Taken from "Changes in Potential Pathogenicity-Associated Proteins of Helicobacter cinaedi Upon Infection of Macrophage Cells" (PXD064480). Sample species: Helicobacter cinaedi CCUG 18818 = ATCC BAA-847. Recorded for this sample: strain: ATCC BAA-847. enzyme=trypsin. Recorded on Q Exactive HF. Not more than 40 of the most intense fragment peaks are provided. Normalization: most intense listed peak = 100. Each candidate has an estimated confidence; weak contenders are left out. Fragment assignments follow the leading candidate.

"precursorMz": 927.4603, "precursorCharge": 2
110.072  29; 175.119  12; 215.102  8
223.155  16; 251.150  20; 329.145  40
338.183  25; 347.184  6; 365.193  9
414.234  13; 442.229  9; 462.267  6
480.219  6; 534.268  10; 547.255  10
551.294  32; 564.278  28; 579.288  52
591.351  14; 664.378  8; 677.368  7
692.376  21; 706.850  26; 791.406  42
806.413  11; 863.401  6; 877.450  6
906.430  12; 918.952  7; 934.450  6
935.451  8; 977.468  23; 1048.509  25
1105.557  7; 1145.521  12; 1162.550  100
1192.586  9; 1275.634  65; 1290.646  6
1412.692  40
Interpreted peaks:
ion	m/z
y1 +R	175.119
y2 +Y	338.183
y4 +PE	564.278
y5 +L	677.368
y6 +N	791.406
y7 +D	906.430
y8 +A	977.468
y9 +A	1048.509
y10 +N	1162.550
y11 +I	1275.634
y12 +H	1412.692
y12^2+	706.850
b2 +VD	215.102
b3 +N	329.145
b4 +I	442.229
b5 +H	579.288
b6 +I	692.376
b7 +N	806.413
b8 +A	877.450
b12	1290.646
y4-17	547.255
y10-17	1145.521
a4	414.234
a5	551.294
a6	664.378
precursor-17^2+	918.952
internal-IH-28	223.155
internal-IH	251.150
internal-NIH	365.193
internal-DNIH	480.219
immonium H	110.072
Putative peptide: VDNIHINAADNLPEYR, probability 99%
Mods: none | Precursor mass error: -0.4 ppm | Backbone bonds with an ion: 13 of 15 | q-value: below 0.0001 | From protein: Acriflavine resistance protein (HCBAA847_0630, A0AAI8QGE3) | Protein positions: 684-699 | Organism: Helicobacter cinaedi | Precursor neutral mass: 1852.906 Da | Order not shown by the fragments: V1-D2, P13-E14